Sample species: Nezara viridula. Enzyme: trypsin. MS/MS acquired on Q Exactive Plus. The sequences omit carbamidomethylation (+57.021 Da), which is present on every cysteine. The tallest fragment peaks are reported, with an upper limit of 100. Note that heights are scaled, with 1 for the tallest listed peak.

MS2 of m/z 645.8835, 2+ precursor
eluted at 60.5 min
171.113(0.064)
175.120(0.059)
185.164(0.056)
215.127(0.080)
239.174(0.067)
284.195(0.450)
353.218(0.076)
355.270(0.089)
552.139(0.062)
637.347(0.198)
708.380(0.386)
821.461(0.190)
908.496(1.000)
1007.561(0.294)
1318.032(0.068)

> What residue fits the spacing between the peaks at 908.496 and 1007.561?
Spacing 99.065 -> valine (V), residue mass 99.068.

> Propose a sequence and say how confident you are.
{"LGLVSLAYLWR": 0.99}

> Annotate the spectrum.
* 908.50 = y7
* 284.20 = b3
* 708.38 = y5
* 1007.56 = y8
* 637.35 = y4
* 821.46 = y6
* 171.11 = b2
* 175.12 = y1